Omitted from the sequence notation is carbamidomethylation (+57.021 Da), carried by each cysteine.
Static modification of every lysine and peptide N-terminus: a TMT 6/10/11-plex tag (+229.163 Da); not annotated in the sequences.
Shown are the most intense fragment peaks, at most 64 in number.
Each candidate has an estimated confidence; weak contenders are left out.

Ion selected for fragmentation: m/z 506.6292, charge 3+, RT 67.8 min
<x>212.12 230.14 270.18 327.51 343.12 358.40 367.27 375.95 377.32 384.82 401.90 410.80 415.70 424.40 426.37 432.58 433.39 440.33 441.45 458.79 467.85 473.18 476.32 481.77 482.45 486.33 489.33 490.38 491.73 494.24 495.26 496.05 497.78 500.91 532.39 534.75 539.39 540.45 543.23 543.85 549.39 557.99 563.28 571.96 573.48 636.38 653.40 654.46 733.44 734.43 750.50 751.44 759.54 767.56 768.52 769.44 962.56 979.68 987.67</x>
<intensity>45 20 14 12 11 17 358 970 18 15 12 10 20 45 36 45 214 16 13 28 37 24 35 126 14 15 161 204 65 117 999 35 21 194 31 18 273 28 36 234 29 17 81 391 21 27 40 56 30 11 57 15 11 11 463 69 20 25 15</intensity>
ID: PVIDNPNYK - 0.99
Monoisotopic mass: 1516.8655 Da
Protein match: Calnexin (CANX, P27824)
Position in protein: 372-380
Taxon: Homo sapiens
Observed mass: 1516.866 Da
Labelled peaks: 375.95 = y4++, 426.37 = b2, 490.38 = y6++ or b7++, 500.91 = p-H2O+++, 539.39 = y2 or b3, 563.28 = b8-H2O++ or b8-NH3++, 571.96 = b8++, 653.40 = y3, 654.46 = b4, 733.44 = y4-NH3, 734.43 = y4-NH3 M+1, 768.52 = b5, 769.44 = b5 M+1

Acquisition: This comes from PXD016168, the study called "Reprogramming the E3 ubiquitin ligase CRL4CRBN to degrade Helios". The sample material stems from Homo sapiens. Conditions of this sample: run type: fraction series; strain: Jurkat; material: cells; health: T-cell acute lymphoblastic leukemia cell line; time: 4 hours; tmt channels: vehicle (DMSO) x3, ALV1 1 µM, ALV2 1 µM; fraction: 13. For digestion, trypsin was used. MS instrument: Orbitrap Fusion Lumos | fragmentation: CID. Fragment m/z values are accurate only to about 0.5.